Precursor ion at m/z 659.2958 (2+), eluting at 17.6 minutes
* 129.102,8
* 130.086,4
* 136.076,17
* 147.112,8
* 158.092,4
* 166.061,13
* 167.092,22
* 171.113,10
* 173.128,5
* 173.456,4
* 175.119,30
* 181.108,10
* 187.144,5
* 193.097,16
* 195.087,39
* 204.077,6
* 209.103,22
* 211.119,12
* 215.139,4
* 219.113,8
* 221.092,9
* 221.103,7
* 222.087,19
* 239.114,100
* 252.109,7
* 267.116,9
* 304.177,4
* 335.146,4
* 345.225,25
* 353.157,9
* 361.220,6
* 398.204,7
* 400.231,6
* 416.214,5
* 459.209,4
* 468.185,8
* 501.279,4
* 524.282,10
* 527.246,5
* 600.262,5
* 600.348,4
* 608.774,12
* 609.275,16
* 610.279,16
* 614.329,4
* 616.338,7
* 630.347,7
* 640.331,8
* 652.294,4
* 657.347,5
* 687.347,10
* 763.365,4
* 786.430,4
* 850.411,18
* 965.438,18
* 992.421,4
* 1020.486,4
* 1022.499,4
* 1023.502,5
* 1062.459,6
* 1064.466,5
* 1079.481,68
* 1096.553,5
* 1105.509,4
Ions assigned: b2 239.11, y8 1079.48, y1 175.12, y7 965.44, y6 850.41, Imm-Y 136.08, y9++ isotope 609.28, y9++ 608.77, a2 211.12, y5 687.35, y4 524.28, b3 353.16, b4 468.19, internal HN 252.11, b2-H2O 221.10, y3 361.22, y8-NH3 1062.46, y9-NH3++ 600.26, b3-H2O 335.15, y1-NH3 158.09
Peptide: THNDYYYSVR
P(correct): 0.99
Modified residues: none; Molecular formula: C59H80N16O19; Mass error: -1.2 ppm; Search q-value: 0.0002; Protein match: Enterobactin synthase component E (entE, Q8XBV3); Position in protein: 203-212; Protein's organism: Escherichia coli; Residues whose order the peaks leave open: S8-V9

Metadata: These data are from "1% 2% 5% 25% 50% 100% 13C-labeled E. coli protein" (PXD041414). This sample is of Escherichia coli origin. Sample details: material: cells; medium: M9 minimal medium with glucose; extract: TCA-acetone protein extract, FASP tryptic digest; treatment: 13C-glucose labelling; dose: 5% 13C atom abundance. The digesting enzyme was trypsin. Acquisition details: instrument Orbitrap Fusion, fragmentation HCD.